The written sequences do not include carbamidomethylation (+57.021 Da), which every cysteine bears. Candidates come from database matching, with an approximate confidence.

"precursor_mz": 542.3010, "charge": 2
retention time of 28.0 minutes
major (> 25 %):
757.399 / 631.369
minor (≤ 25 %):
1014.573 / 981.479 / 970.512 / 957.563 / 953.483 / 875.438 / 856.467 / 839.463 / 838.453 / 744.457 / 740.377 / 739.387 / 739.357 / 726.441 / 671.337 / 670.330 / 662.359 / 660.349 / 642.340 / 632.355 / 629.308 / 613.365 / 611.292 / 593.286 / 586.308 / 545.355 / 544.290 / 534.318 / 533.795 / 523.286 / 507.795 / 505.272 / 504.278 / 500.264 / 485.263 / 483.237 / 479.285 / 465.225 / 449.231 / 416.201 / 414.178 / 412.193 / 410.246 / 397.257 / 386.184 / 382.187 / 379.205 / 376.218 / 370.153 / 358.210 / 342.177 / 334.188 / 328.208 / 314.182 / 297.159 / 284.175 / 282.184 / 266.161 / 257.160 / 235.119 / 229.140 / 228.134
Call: INVPHFTQK
Est. probability: 50%
Alternative assignments: LNVPHFTQK [50%]
Mass alone cannot separate the I and L versions.
Peak assignments for the first candidate: 757.399 = y6 | 523.286 = y4 | 660.349 = y5 | 856.467 = y7 | 740.377 = y6-NH3 | 739.387 = y6-H2O | 228.134 = b2 | 382.187 = internal PHF | 611.292 = internal PHFTQ | 970.512 = y8 | 376.218 = y3 | 483.237 = internal PHFT | 235.119 = internal PH | 334.188 = internal VPH | 379.205 = y6 2+ | 544.290 = b5-NH3 | 505.272 = y4-H2O | 386.184 = internal HFT | 642.340 = y5-H2O | 257.160 = y2-H2O | 953.483 = y8-NH3 | 838.453 = y7-H2O | 358.210 = y3-H2O

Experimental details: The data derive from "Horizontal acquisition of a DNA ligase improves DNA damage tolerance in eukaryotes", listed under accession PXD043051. In terms of species, the sample is from Adineta vaga. Experimental condition: material: whole animal soluble protein extract. Protease for the digest: trypsin. Spectra were acquired on timsTOF Pro.